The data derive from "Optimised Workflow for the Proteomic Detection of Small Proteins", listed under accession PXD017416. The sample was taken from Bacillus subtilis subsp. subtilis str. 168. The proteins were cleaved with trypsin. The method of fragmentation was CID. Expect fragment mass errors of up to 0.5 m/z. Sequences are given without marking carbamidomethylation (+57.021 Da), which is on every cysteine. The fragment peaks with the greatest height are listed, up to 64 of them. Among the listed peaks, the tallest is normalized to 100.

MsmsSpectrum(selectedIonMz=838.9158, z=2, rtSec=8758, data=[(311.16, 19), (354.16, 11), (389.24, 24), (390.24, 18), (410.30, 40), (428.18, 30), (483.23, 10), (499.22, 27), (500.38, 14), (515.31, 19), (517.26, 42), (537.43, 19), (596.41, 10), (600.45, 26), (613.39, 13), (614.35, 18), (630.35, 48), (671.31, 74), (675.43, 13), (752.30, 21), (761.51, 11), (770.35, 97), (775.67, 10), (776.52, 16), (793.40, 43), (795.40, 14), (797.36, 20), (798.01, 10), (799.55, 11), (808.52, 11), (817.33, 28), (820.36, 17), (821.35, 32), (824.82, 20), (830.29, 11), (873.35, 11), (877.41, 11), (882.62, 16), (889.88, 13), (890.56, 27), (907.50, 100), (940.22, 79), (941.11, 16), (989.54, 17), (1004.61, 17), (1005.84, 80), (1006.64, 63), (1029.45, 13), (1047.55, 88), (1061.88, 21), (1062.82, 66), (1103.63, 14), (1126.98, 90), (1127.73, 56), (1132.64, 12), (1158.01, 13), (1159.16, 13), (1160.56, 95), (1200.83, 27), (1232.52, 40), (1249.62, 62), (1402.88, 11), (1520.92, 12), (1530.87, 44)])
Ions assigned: 389.24 y3 +NQQ | 517.26 y4 +Q | 630.35 y5 +I | 793.40 y6 +Y | 907.50 y7 +N | 1249.62 y11 | 1520.92 y14 +ATV | 428.18 b4 | 600.45 b6 +GD | 671.31 b7 +A | 770.35 b8 +V | 1047.55 b10 +NY | 1160.56 b11 +I | 1402.88 b13 +QN | 1530.87 b14 +Q | 499.22 y4-H2O | 613.39 y5-NH3 | 989.54 y8-NH3 | 311.16 b3-H2O | 410.30 b4-H2O | 752.30 b8-H2O | 1029.45 b10-H2O | 1132.64 a11 | 830.29 prec-H2O++
Top candidate: (+43.01)-IATVGDAVNYIQNQQ 85%
Elemental formula: C71H113N21O26 | Monoisotopic mass: 1675.8166 Da | Intensity explained: 49% | Organism: Bacillus subtilis | Residues whose order the peaks leave open: A2-V4, G5-D6